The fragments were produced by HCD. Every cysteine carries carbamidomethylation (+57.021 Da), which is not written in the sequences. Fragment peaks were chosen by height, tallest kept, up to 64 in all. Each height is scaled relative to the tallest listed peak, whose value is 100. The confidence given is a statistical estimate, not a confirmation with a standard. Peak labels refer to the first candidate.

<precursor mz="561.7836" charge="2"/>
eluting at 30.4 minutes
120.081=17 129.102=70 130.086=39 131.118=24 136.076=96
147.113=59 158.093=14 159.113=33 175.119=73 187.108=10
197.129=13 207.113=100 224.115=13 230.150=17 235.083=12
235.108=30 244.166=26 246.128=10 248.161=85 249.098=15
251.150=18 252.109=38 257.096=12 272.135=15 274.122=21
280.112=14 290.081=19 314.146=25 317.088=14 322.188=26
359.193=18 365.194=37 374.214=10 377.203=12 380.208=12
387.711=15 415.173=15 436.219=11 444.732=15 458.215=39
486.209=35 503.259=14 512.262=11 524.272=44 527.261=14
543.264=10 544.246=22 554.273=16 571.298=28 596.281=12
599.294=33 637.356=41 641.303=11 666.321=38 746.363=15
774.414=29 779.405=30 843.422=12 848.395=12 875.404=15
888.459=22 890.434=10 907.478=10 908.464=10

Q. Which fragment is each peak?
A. y1 +K 147.113, y2 +T 248.161, y3 +E 377.203, y4 +F 524.272, y5 +L 637.356, y6 +H 774.414, y6^2 387.711, y7 +N 888.459, y7^2 444.732, b2 +AY 235.108, b4 +NH 486.209, b5 +L 599.294, b6 +F 746.363, b7 +E 875.404, y1-H2O 129.102, y1-NH3 130.086, y2-H2O 230.150, y3-H2O 359.193, y7-NH3^2 436.219, a2 207.113, a4 458.215, a5 571.298, internal-NH-CO 224.115, internal-HL 251.150, internal-NH 252.109, internal-NHL 365.194, internal-YNH 415.173, internal-NHLF 512.262, internal-HLFE 527.261, immonium F 120.081, immonium Y 136.076

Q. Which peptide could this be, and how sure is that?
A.
1. AYNHLFETK: 99%

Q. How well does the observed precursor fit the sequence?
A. The computed m/z is 561.7826; the error is therefore +1.9 ppm.

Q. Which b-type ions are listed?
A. b2, b4, b5, b6 and b7.

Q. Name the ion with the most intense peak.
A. m/z: 207.113 | Ion: a2 | Description: the first 2 residues (AY), charge 1+, minus CO